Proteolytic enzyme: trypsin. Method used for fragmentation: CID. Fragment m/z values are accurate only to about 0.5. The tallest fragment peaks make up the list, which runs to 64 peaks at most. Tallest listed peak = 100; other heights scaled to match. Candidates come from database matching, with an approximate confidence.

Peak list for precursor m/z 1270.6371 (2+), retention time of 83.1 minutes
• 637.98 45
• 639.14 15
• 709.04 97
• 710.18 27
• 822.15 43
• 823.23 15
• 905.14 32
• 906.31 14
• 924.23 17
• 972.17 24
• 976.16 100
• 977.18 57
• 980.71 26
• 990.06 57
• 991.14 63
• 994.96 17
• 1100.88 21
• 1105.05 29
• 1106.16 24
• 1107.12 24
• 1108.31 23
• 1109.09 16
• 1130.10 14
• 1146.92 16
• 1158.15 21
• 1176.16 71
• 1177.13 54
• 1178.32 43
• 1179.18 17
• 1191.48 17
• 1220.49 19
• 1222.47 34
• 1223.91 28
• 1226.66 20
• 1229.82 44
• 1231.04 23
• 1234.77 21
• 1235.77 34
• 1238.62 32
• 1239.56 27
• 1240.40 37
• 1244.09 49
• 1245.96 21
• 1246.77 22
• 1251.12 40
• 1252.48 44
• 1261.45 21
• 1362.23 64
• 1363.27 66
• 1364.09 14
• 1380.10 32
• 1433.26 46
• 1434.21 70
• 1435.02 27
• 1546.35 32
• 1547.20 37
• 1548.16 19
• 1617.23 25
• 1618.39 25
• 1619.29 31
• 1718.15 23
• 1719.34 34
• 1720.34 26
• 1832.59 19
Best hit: [-17.0265]-QLVQEGALTALASVADSSQEHFQK
Match probability: 99%
Modifications: cyclisation to pyroglutamate on the N-terminus; Molecular formula: C110H174N30O39; Precursor mass error: +1.7 ppm; Matched intensity: 46%; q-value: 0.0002
Peak labels:
mz,ion
637.98,b6
639.14,b6 isotope
709.04,b7
710.18,b7 isotope
822.15,b8
823.23,b8 isotope
905.14,b9-H2O
906.31,b9-H2O isotope
972.17,y8-H2O
976.16,b10-H2O
977.18,b10-H2O isotope
990.06,y8
1105.05,y9
1106.16,y9 isotope
1107.12,b11
1158.15,y10-H2O or y22 2+
1176.16,y10
1177.13,y10 isotope
1261.45,precursor-H2O 2+
1362.23,y12
1363.27,y12 isotope
1433.26,y13
1546.35,y14